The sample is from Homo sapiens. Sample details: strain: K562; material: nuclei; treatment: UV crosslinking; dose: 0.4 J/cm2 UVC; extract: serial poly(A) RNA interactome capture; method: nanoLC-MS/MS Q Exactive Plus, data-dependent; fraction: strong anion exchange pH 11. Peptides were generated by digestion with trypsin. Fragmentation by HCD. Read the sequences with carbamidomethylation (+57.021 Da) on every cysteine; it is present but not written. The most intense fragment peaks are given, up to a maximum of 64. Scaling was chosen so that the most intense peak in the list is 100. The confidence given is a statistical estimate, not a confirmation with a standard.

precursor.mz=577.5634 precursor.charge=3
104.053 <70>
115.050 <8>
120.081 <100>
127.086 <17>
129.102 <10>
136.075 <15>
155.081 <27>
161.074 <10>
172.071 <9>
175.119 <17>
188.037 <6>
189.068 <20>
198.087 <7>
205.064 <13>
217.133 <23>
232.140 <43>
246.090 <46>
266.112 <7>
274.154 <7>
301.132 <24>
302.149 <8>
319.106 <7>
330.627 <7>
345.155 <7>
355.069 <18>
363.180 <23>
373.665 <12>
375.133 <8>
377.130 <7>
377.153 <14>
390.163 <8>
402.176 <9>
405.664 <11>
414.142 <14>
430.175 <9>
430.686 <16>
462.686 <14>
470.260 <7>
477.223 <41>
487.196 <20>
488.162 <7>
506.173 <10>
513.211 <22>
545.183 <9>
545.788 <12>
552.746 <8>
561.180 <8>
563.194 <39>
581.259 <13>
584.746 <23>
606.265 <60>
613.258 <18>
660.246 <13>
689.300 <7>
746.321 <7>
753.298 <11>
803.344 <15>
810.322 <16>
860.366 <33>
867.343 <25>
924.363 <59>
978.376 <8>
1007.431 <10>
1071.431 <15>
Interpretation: MGGMEGPFGGGM[+15.9949]ENMGR
Certainty: 0.99
Alternatives: -
Mods: oxidation on M12; Chemical formula: C68H107N21O24S4; Calculated mass: 1729.6681 Da; Precursor error: +0.2 ppm; From protein: Heterogeneous nuclear ribonucleoprotein M (HNRNPM, P52272); Order not fixed by the main ion series: M1-G2
Fragment ions:
175.119	y(1)
232.140	y(2)
363.180	y(3)
477.223	y(4)
606.265	y(5)
753.298	y(6)
377.153	y(6) 2+
810.322	y(7)
405.664	y(7) 2+
867.343	y(8)
924.363	y(9)
462.686	y(9) 2+
1071.431	y(10)
584.746	y(11) 2+
613.258	y(12) 2+
189.068	b(2)
246.090	b(3)
377.130	b(4)
506.173	b(5)
563.194	b(6)
660.246	b(7)
978.376	b(11)
689.300	y(6)-CH4SO
345.155	y(6)-CH4SO 2+
746.321	y(7)-CH4SO
373.665	y(7)-CH4SO 2+
803.344	y(8)-CH4SO
860.366	y(9)-CH4SO
430.686	y(9)-CH4SO 2+
1007.431	y(10)-CH4SO
552.746	y(11)-CH4SO 2+
581.259	y(12)-CH4SO 2+
488.162	b(5)-H2O
545.183	b(6)-H2O
161.074	a(2)
115.050	internal GG
127.086	internal GP-CO
155.081	internal GP
172.071	internal GGG
205.064	internal GM[+15.9949]
302.149	internal GPF
319.106	internal GGGM[+15.9949]
375.133	internal ENM
104.053	M immonium
120.081	F immonium